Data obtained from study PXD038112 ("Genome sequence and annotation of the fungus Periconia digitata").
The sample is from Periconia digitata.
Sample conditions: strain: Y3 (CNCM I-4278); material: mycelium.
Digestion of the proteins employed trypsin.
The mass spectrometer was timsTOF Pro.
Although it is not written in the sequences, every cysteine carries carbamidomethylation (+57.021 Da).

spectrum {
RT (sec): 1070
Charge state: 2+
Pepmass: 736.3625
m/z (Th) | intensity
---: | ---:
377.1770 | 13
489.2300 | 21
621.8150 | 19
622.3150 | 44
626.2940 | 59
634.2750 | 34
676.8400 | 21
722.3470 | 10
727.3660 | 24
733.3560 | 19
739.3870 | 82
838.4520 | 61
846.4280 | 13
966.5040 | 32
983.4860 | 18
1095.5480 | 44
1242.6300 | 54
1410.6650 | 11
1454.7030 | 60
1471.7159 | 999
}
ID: TQFEQVLHANER
How sure: high, 99%
Molecular formula: C63H98N20O21
Theoretical neutral mass: 1470.7215 Da
Error: -7.5 ppm
Protein's organism: Periconia digitata
Matched peaks:
* 377.1770 = b3
* 489.2300 = y4
* 621.8150 = y10^2+
* 626.2940 = y5
* 634.2750 = b5
* 676.8400 = y11-18^2+
* 722.3470 = y6-17
* 727.3660 = precursor-18^2+
* 733.3560 = b6
* 739.3870 = y6
* 838.4520 = y7
* 846.4280 = b7
* 966.5040 = y8
* 983.4860 = b8
* 1095.5480 = y9
* 1242.6300 = y10
* 1471.7159 = precursor